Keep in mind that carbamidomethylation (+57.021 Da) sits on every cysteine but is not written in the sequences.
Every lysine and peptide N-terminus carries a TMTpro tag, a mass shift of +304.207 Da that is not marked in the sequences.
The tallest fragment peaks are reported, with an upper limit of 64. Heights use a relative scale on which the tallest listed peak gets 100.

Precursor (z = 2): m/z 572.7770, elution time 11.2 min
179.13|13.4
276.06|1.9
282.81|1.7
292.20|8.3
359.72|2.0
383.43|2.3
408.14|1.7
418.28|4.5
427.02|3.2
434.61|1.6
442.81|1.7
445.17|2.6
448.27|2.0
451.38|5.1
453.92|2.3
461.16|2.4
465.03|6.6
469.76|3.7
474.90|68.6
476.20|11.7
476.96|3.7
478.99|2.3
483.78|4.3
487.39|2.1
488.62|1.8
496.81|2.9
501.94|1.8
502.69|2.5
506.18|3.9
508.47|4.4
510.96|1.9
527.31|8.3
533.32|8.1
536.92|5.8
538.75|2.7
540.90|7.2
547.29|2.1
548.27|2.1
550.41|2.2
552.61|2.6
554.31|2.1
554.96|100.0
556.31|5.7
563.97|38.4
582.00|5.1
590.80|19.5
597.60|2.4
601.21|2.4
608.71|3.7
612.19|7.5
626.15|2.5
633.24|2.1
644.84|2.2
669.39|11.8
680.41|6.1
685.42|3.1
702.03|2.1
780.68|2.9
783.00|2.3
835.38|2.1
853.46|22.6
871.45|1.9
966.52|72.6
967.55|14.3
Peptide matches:
1. CFGPSIC, probability 95%
Calculated mass: 1143.5377 Da; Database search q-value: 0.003; Order not fixed by the main ion series: P4-S5
Fragment ions:
b6+: 966.52
p-H2O++: 563.97
b5+: 853.46
b6+ iso1: 967.55
y1+: 179.13
b3+: 669.39
y4+: 476.20
y2+: 292.20
y5+: 533.32
y6+: 680.41
b5-H2O+: 835.38

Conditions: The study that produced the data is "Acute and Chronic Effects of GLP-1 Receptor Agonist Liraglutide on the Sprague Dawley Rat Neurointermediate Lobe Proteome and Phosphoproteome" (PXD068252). The sample was taken from Rattus norvegicus. Recorded for this sample: material: neurointermediate lobe of pituitary; strain: Sprague Dawley; fraction: 12. Proteins were subjected to digestion with trypsin. The mass spectrometer used was Orbitrap Fusion Lumos, with CID as the fragmentation method. Fragment m/z values are accurate only to about 0.5.